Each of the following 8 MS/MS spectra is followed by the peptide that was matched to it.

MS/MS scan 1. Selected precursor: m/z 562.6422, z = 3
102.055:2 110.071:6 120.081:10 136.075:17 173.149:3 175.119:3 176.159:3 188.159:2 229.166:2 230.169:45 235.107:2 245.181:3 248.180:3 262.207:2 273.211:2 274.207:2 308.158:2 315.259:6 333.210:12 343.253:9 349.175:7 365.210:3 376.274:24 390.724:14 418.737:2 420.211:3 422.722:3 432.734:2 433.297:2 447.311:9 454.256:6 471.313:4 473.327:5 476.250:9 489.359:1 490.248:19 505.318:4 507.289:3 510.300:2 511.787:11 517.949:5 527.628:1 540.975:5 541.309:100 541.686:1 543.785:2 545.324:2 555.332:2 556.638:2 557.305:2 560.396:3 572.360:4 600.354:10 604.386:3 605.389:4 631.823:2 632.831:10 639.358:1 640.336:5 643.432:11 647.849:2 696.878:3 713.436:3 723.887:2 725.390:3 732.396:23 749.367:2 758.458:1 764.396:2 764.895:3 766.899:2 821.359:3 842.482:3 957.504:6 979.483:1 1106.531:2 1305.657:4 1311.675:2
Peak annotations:
m/z 102.055: E immonium
m/z 230.169: whole tag
m/z 315.259: a1
m/z 343.253: b1
m/z 376.274: y1
m/z 390.724: y5-CH4SO²⁺
m/z 422.722: y5²⁺
m/z 447.311: y2
m/z 471.313: b2
m/z 511.787: y7-CH4SO²⁺
m/z 541.309: prec-CH4SO³⁺
m/z 543.785: y7²⁺
m/z 556.638: prec-H2O³⁺
m/z 560.396: y3
m/z 572.360: a3
m/z 600.354: b3
m/z 643.432: y4-CH4SO
m/z 713.436: b4
m/z 842.482: b5
m/z 979.483: b6
Likeliest peptide: [TMT6plex]-IQELEDM[Oxidation]LAK[TMT6plex] and a sodium ion in place of a proton (+21.982 Da), position not fixed by the fragments
How sure: strong
Protein match: Lamin-B1 (Lmnb1, P14733)
Organism: Mus musculus

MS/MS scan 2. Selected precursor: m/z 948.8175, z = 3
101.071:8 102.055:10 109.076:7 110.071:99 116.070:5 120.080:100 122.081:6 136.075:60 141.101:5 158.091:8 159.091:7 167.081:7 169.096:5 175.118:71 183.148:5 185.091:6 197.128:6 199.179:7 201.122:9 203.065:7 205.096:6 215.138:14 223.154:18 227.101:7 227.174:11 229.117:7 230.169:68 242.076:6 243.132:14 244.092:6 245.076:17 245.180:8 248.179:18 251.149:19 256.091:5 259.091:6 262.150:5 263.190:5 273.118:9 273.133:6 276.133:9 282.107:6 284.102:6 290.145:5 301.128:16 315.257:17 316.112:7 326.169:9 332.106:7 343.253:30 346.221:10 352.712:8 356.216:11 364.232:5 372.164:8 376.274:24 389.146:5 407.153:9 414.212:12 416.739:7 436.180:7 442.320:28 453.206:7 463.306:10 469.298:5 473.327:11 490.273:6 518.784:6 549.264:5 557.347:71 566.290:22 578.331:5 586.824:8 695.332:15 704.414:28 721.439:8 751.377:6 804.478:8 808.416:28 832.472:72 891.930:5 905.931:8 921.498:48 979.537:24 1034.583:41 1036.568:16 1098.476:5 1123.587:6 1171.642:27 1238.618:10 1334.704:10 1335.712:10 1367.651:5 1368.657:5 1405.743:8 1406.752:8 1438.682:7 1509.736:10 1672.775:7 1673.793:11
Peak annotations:
m/z 101.071: Q immonium
m/z 102.055: E immonium
m/z 110.071: H immonium
m/z 120.080: F immonium
m/z 136.075: Y immonium
m/z 158.091: y1-NH3
m/z 175.118: y1
m/z 199.179: internal-LI-CO
m/z 203.065: internal-SD
m/z 205.096: internal-FG
m/z 215.138: internal-IE-CO
m/z 223.154: internal-HL-CO
m/z 227.174: internal-LI
m/z 230.169: whole tag
m/z 243.132: internal-IE
m/z 245.076: internal-DE
m/z 251.149: internal-HL
m/z 273.118: y2-NH3
m/z 273.133: internal-YH-CO
m/z 276.133: internal-FQ
m/z 290.145: y2
m/z 301.128: internal-YH
m/z 315.257: a1
m/z 316.112: internal-DEA
m/z 332.106: internal-SDE
m/z 343.253: b1
m/z 356.216: internal-IIE
m/z 364.232: internal-HLI
m/z 372.164: internal-AYH
m/z 407.153: internal-FGSD
m/z 414.212: internal-YHL
m/z 436.180: y3-NH3
m/z 442.320: b2
m/z 453.206: y3
m/z 469.298: internal-LIIE
m/z 549.264: y4-NH3
m/z 557.347: b3
m/z 566.290: y4
m/z 695.332: y5
m/z 704.414: b4
m/z 804.478: a5
m/z 808.416: y6
m/z 832.472: b5
m/z 921.498: y7
m/z 979.537: b6
m/z 1034.583: y8
m/z 1036.568: b7
m/z 1123.587: b8
m/z 1171.642: y9
m/z 1238.618: b9
m/z 1334.704: y10
m/z 1335.712: y10 isotope
m/z 1367.651: b10
m/z 1368.657: b10 isotope
m/z 1405.743: y11
m/z 1406.752: y11 isotope
m/z 1509.736: b12
Likeliest peptide: [TMT6plex]-IVDFQFGSDEAAYHLIIELYDR with an M+1 precursor
How sure: very strong
Elemental formula: C129[13C]4H196N29[15N]O39
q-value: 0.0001
Protein match: Ribosome quality control complex subunit NEMF (Nemf, Q8CCP0)
Organism: Mus musculus
Residues the ladder does not order: none

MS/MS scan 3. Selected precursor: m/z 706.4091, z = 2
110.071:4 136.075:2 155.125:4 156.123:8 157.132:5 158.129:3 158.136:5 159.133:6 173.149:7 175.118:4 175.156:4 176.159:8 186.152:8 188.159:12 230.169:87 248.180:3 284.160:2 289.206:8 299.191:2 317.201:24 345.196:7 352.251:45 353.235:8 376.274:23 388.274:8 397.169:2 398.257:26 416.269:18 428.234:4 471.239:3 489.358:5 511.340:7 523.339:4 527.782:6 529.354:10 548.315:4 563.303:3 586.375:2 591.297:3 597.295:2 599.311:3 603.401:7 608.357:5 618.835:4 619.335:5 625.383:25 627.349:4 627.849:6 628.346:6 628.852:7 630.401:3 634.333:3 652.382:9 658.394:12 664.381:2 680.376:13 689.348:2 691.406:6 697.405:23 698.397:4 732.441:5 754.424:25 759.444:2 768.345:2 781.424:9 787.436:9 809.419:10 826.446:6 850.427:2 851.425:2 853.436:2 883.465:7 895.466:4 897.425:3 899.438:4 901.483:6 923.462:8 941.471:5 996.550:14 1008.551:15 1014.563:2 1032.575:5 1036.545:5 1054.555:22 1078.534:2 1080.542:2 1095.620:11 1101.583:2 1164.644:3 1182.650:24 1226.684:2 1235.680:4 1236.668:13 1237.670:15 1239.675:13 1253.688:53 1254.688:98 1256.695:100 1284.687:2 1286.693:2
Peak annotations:
m/z 230.169: whole tag
m/z 289.206: a1
m/z 317.201: b1
m/z 376.274: y1
m/z 388.274: a2
m/z 398.257: b2-H2O
m/z 416.269: b2
m/z 489.358: y2
m/z 511.340: b3-H2O
m/z 529.354: b3
m/z 548.315: y7²⁺
m/z 586.375: y3-NH3
m/z 603.401: y3
m/z 630.401: a4
m/z 658.394: b4
m/z 697.405: prec-H2O²⁺
m/z 754.424: y4
m/z 781.424: a5
m/z 809.419: b5
m/z 883.465: y5
m/z 895.466: a6
m/z 923.462: b6
m/z 996.550: y6
m/z 1008.551: a7
m/z 1036.545: b7
m/z 1095.620: y7
Likeliest peptide: [TMT6plex]-SVIEENIK[TMT6plex] + a sodium ion in place of a proton (+21.982 Da) (site open)
How sure: strong
Protein match: Acetyl-CoA carboxylase 1 (Acaca, Q5SWU9)
Organism: Mus musculus

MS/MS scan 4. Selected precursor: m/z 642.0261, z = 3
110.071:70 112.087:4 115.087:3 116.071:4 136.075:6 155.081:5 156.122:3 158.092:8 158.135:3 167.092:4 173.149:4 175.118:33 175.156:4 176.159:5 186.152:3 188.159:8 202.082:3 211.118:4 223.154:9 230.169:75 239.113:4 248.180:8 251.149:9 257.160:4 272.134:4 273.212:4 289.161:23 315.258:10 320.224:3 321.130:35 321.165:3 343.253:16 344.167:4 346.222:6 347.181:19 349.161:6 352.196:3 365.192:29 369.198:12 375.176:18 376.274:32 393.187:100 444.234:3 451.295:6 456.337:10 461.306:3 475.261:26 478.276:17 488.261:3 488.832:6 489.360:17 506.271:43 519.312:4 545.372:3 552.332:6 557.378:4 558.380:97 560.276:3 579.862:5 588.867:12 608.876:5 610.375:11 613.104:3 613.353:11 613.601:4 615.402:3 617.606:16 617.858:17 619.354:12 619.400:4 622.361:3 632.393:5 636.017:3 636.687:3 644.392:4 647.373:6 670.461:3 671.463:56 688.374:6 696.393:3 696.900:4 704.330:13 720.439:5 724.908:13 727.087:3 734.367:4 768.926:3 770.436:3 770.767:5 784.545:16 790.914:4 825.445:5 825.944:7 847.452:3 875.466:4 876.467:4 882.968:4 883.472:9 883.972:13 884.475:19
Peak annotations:
m/z 112.087: R-NH3 immonium
m/z 136.075: Y immonium
m/z 158.092: y1-NH3
m/z 175.118: y1
m/z 230.169: whole tag
m/z 257.160: y2-NH3
m/z 315.258: a1
m/z 343.253: b1
m/z 456.337: b2
m/z 475.261: y4
m/z 488.832: b4²⁺
m/z 610.375: b6²⁺
m/z 619.400: b3
m/z 636.017: prec-NH3³⁺
m/z 704.330: y6
m/z 724.908: b8²⁺
m/z 734.367: y10²⁺
m/z 790.914: y11²⁺
m/z 825.445: b10²⁺
m/z 825.944: b10²⁺ isotope
Likeliest peptide: [TMT6plex]-LLYK[TMT6plex]QDNDSNVR with an M+1 precursor
How sure: strong
Elemental formula: C78[13C]8H141N21[15N]2O26
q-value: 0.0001
Protein match: Telomere-associated protein RIF1 (Rif1, Q6PR54)
Organism: Mus musculus
Residues the ladder does not order: Q5-D6, N7-D8, S9-N10

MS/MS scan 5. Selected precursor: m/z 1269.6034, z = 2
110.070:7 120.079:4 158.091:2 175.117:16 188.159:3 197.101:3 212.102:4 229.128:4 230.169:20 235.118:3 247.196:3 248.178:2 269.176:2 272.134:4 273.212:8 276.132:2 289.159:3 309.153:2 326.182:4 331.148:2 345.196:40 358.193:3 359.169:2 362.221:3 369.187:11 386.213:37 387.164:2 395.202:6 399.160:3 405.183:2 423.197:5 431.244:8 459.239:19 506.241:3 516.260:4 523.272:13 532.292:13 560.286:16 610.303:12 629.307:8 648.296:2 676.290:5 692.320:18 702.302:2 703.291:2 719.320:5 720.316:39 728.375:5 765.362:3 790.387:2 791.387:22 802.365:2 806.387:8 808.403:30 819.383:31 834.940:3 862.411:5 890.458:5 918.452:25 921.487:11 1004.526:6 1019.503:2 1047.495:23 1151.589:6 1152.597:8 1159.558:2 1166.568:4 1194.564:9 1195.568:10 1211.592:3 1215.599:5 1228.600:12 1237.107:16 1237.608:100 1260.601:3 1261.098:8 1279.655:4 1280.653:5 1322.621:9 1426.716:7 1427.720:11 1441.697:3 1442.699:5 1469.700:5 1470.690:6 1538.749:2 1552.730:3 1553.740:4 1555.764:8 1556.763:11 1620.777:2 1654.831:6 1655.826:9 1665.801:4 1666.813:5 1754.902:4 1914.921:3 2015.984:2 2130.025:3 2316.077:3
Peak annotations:
m/z 110.070: H immonium
m/z 120.079: F immonium
m/z 158.091: y1-NH3
m/z 175.117: y1
m/z 212.102: internal-PN
m/z 230.169: whole tag
m/z 235.118: internal-HP
m/z 272.134: y2-NH3
m/z 276.132: internal-FQ
m/z 289.159: y2
m/z 345.196: b1
m/z 369.187: y3-NH3
m/z 386.213: y3
m/z 423.197: internal-PTSH
m/z 431.244: a2
m/z 459.239: b2
m/z 506.241: y4-NH3
m/z 523.272: y4
m/z 532.292: a3
m/z 560.286: b3
m/z 610.303: y5
m/z 692.320: a4
m/z 702.302: b4-H2O
m/z 703.291: b4-NH3
m/z 720.316: b4
m/z 790.387: y7-H2O
m/z 791.387: a5
m/z 802.365: b5-NH3
m/z 808.403: y7
m/z 819.383: b5
m/z 890.458: a6
m/z 918.452: b6
m/z 921.487: y8
m/z 1004.526: y9-CH4SO
m/z 1019.503: a7
m/z 1047.495: b7
m/z 1151.589: y10-CH4SO
m/z 1152.597: y10-CH4SO isotope
m/z 1166.568: a8
m/z 1194.564: b8
m/z 1195.568: b8 isotope
m/z 1215.599: y10
m/z 1237.107: prec-CH4SO²⁺
m/z 1237.608: prec-CH4SO²⁺ isotope
m/z 1260.601: prec-NH3²⁺
m/z 1261.098: prec-NH3²⁺ isotope
m/z 1279.655: y11-CH4SO
m/z 1280.653: y11-CH4SO isotope
m/z 1322.621: b9
m/z 1426.716: y12-CH4SO
m/z 1427.720: y12-CH4SO isotope
m/z 1441.697: a10
m/z 1442.699: a10 isotope
m/z 1469.700: b10
m/z 1552.730: b11-CH4SO
m/z 1553.740: b11-CH4SO isotope
m/z 1555.764: y13-CH4SO
m/z 1556.763: y13-CH4SO isotope
m/z 1654.831: y14-CH4SO
m/z 1655.826: y14-CH4SO isotope
m/z 1665.801: b12-CH4SO
m/z 1666.813: b12-CH4SO isotope
Likeliest peptide: [TMT6plex]-DNTC[Carbamidomethyl]VVEFQFM[Oxidation]LPTSHPNR with an M+1 precursor
How sure: strong
Elemental formula: C107[13C]4H170N29[15N]O34S2
Protein match: Acetyl-CoA carboxylase 1 (Acaca, Q5SWU9)
Organism: Mus musculus
Residues the ladder does not order: P13-T14

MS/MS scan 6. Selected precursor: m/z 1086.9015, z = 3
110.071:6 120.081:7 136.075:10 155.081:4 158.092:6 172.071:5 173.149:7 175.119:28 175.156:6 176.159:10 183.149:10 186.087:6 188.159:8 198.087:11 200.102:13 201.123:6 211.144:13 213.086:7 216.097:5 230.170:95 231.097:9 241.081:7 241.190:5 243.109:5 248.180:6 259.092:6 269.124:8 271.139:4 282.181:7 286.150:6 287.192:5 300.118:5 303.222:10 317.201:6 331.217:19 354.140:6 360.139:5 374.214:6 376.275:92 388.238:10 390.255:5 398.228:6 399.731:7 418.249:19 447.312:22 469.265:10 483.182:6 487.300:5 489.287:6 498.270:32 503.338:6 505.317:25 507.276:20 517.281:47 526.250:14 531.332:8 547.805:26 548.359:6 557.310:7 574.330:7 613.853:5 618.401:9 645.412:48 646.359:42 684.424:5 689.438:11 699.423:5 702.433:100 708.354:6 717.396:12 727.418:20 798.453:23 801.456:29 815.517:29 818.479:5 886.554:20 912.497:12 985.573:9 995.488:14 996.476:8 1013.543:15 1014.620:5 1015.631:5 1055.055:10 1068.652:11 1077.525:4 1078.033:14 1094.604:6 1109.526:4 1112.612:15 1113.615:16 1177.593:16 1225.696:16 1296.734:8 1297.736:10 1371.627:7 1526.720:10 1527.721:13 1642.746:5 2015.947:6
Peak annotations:
m/z 230.170: whole tag
m/z 243.109: internal-GNA
m/z 271.139: internal-AQA
m/z 282.181: internal-PLA
m/z 317.201: b1
m/z 360.139: internal-ETE
m/z 376.275: y1
m/z 388.238: b2
m/z 447.312: y2
m/z 489.287: a3
m/z 517.281: b3
m/z 531.332: y3-NH3
m/z 548.359: y3
m/z 645.412: y4
m/z 684.424: y5-H2O
m/z 699.423: a5
m/z 702.433: y5
m/z 727.418: b5
m/z 798.453: b6
m/z 815.517: y6
m/z 886.554: y7
m/z 912.497: b7
m/z 1013.543: b8
m/z 1014.620: y8
m/z 1015.631: y8 isotope
m/z 1094.604: b9-H2O
m/z 1112.612: b9
m/z 1113.615: b9 isotope
m/z 1225.696: b10
m/z 1296.734: b11
m/z 1297.736: b11 isotope
Likeliest peptide: [TMT6plex]-SAEPLANTVLASETEEEGNAQALGPTAK[TMT6plex] with an M+2 precursor
How sure: strong
Elemental formula: C133[13C]8H232N34[15N]2O51
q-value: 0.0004
Protein match: Treacle protein (Tcof1, O08784)
Organism: Mus musculus
Residues the ladder does not order: P4-L5, S12-A20

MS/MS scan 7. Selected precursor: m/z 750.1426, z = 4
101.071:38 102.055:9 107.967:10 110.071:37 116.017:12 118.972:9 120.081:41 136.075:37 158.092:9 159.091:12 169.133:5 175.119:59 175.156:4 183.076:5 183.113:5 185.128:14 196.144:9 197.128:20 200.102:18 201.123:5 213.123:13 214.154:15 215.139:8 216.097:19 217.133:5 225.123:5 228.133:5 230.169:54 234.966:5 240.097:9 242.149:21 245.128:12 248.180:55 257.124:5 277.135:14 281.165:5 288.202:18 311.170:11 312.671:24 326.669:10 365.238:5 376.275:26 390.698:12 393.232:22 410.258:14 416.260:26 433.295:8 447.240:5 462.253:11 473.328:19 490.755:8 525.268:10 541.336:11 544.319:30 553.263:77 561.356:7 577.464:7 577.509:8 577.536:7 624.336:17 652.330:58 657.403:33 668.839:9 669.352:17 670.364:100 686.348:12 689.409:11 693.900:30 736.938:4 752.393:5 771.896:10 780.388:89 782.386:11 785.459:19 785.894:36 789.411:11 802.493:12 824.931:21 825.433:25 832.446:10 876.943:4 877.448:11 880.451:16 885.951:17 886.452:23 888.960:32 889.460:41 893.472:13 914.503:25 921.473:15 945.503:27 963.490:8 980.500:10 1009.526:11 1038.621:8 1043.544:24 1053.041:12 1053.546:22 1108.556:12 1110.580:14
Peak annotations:
m/z 101.071: Q immonium
m/z 102.055: E immonium
m/z 136.075: Y immonium
m/z 158.092: y1-NH3
m/z 175.119: y1
m/z 230.169: whole tag
m/z 288.202: y2
m/z 365.238: a1
m/z 393.232: b1
m/z 416.260: y3
m/z 525.268: a2
m/z 544.319: y4
m/z 553.263: b2
m/z 624.336: a3
m/z 652.330: b3
m/z 657.403: y5
m/z 668.839: y11²⁺
m/z 752.393: a4
m/z 780.388: b4
m/z 785.459: y6
m/z 789.411: y13²⁺
m/z 824.931: y14²⁺
m/z 825.433: y14²⁺ isotope
m/z 880.451: y15-NH3²⁺
m/z 888.960: y15²⁺
m/z 889.460: y15²⁺ isotope
m/z 893.472: b5
m/z 914.503: y7
m/z 945.503: y16²⁺
m/z 980.500: b6
m/z 1009.526: y17²⁺
m/z 1053.041: y18²⁺
m/z 1053.546: y18²⁺ isotope
m/z 1108.556: b7
Likeliest peptide: [TMT6plex]-YC[Carbamidomethyl]VQLSQIQAQISALEEQLQQIR plus a sodium ion in place of a proton (+21.982 Da), site not determined
How sure: strong
Protein match: Keratin, type I cytoskeletal 10 (KRT10, P13645)
Organism: Homo sapiens

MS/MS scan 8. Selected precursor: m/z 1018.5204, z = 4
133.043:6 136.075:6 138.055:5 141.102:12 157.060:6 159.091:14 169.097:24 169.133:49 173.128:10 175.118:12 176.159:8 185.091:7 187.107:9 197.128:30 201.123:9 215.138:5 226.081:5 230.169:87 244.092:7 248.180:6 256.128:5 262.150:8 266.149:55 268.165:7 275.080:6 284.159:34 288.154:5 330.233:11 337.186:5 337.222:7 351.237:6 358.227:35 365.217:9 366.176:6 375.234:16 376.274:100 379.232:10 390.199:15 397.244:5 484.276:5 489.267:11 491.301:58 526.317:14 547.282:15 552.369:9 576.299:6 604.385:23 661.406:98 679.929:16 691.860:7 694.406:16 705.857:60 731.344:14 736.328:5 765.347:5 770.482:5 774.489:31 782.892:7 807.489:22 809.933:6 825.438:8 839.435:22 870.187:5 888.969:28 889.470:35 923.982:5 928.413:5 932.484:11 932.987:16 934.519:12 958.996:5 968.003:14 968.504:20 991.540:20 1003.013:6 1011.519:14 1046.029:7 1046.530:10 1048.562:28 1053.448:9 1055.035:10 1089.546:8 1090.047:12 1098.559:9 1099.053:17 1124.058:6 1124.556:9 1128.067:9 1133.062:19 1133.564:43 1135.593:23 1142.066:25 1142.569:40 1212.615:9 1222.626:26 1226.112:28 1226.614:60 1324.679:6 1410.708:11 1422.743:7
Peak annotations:
m/z 133.043: C(cam) immonium
m/z 141.102: internal-PA-CO
m/z 169.097: internal-PA
m/z 169.133: internal-PV-CO
m/z 173.128: internal-SL-CO
m/z 185.091: internal-SP
m/z 187.107: internal-VS
m/z 197.128: internal-PV
m/z 201.123: internal-SL
m/z 230.169: whole tag
m/z 256.128: internal-SPA
m/z 266.149: internal-PAP
m/z 268.165: internal-PGL
m/z 275.080: internal-GGC[Carbamidomethyl]
m/z 284.159: internal-PVS
m/z 288.154: internal-SLS
m/z 365.217: internal-PAPV
m/z 376.274: y1
m/z 379.232: y5-NH3²⁺
m/z 390.199: b1
m/z 397.244: internal-PVSL
m/z 484.276: internal-PVSLS
m/z 489.267: b2
m/z 491.301: y2
m/z 576.299: b3
m/z 604.385: y3
m/z 661.406: y4
m/z 705.857: b8²⁺
m/z 736.328: b4
m/z 774.489: y5
m/z 782.892: b10²⁺
m/z 809.933: y14²⁺
m/z 839.435: b11²⁺
m/z 888.969: b12²⁺
m/z 889.470: b12²⁺ isotope
m/z 932.484: b13²⁺
m/z 932.987: b13²⁺ isotope
m/z 934.519: y6
m/z 958.996: b14-H2O²⁺
m/z 968.003: b14²⁺
m/z 968.504: b14²⁺ isotope
m/z 991.540: y7
m/z 1003.013: b15-NH3²⁺
m/z 1011.519: b15²⁺
m/z 1046.029: b16-H2O²⁺
m/z 1046.530: b16-NH3²⁺
m/z 1048.562: y8
m/z 1053.448: b7
m/z 1055.035: b16²⁺
m/z 1089.546: b17-H2O²⁺
m/z 1090.047: b17-NH3²⁺
m/z 1098.559: b17²⁺
m/z 1099.053: b17²⁺ isotope
m/z 1133.062: b18-H2O²⁺
m/z 1133.564: b18-NH3²⁺
m/z 1135.593: y9
m/z 1142.066: b18²⁺
m/z 1142.569: b18²⁺ isotope
m/z 1222.626: y10
m/z 1226.112: b20²⁺
m/z 1226.614: b20²⁺ isotope
m/z 1410.708: b8
m/z 1422.743: y12
Likeliest peptide: [TMT6plex]-C[Carbamidomethyl]VSC[Carbamidomethyl]TSEK[TMT6plex]PGLVSASSSSPAPVSLSSGGC[Carbamidomethyl]LGLDK[TMT6plex] with an M+2 precursor
How sure: very strong
Elemental formula: C162[13C]12H293N42[15N]3O59S3
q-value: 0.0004
Protein match: Nuclear pore complex protein Nup153 (Nup153, E9Q3G8)
Organism: Mus musculus
Residues the ladder does not order: T5-E7, P9-G10, P19-A20, P21-V22, S23-L24

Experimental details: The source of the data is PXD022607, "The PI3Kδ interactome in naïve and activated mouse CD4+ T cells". Sample: Mus musculus. Digestion protease: trypsin. Note that the data were acquired on Q Exactive Plus with HCD fragmentation.